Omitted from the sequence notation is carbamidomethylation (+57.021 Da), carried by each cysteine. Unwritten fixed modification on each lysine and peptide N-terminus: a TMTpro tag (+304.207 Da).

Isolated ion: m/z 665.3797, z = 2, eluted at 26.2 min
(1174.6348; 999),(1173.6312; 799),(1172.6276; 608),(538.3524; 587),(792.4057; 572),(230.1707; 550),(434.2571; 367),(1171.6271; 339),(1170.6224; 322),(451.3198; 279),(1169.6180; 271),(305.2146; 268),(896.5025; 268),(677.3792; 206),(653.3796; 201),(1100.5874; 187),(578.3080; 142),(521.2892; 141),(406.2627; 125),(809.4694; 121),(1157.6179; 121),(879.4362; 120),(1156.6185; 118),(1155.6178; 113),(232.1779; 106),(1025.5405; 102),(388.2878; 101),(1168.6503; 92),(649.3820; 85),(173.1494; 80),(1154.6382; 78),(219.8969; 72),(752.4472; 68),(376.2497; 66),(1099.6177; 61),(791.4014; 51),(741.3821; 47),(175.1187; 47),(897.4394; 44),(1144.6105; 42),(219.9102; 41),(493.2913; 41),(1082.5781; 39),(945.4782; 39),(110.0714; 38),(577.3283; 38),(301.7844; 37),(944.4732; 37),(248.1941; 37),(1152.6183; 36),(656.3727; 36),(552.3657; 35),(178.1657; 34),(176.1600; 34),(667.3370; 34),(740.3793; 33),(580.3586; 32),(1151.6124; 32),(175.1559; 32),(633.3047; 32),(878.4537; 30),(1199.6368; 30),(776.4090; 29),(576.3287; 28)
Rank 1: ESGVDSK
Match confidence: secure
Mods: only the fixed ones; Formula: C44[13C]14H98N10[15N]4O20; Matched intensity: 37%; Bond coverage: 6 of 6; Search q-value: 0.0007; Neutral mass: 1328.745 Da; Residues the ladder does not order: none
Peak annotations:
(1174.6348; 999) <?>,(1173.6312; 799) <?>,(1172.6276; 608) <?>,(538.3524; 587) <y2+>,(792.4057; 572) <b5+>,(230.1707; 550) <?>,(434.2571; 367) <b1+>,(1171.6271; 339) <?>,(1170.6224; 322) <?>,(451.3198; 279) <y1+>,(1169.6180; 271) <?>,(305.2146; 268) <tag ion>,(896.5025; 268) <y6+>,(677.3792; 206) <b4+>,(653.3796; 201) <y3+>,(1100.5874; 187) <?>,(578.3080; 142) <b3+>,(521.2892; 141) <b2+>,(406.2627; 125) <a1+>,(809.4694; 121) <y5+>,(1157.6179; 121) <?>,(879.4362; 120) <b6+>,(1156.6185; 118) <?>,(1155.6178; 113) <?>,(232.1779; 106) <?>,(1025.5405; 102) <?>,(388.2878; 101) <?>,(1168.6503; 92) <?>,(649.3820; 85) <a4+>,(173.1494; 80) <?>,(1154.6382; 78) <?>,(219.8969; 72) <?>,(752.4472; 68) <y4+>,(376.2497; 66) <?>,(1099.6177; 61) <?>,(791.4014; 51) <?>,(741.3821; 47) <?>,(175.1187; 47) <?>,(897.4394; 44) <?>,(1144.6105; 42) <?>,(219.9102; 41) <?>,(493.2913; 41) <a2+>,(1082.5781; 39) <?>,(945.4782; 39) <?>,(110.0714; 38) <?>,(577.3283; 38) <?>,(301.7844; 37) <?>,(944.4732; 37) <?>,(248.1941; 37) <?>,(1152.6183; 36) <?>,(656.3727; 36) <parent-H2O++>,(552.3657; 35) <?>,(178.1657; 34) <?>,(176.1600; 34) <?>,(667.3370; 34) <?>,(740.3793; 33) <?>,(580.3586; 32) <?>,(1151.6124; 32) <?>,(175.1559; 32) <?>,(633.3047; 32) <?>,(878.4537; 30) <?>,(1199.6368; 30) <?>,(776.4090; 29) <?>,(576.3287; 28) <?>

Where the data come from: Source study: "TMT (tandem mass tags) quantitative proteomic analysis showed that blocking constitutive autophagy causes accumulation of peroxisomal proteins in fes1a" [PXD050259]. The sample material stems from Arabidopsis thaliana. The sample: material: seedlings; medium: MS solid medium. Protease: trypsin. Fragmentation was carried out by HCD, with Q Exactive HF as the instrument.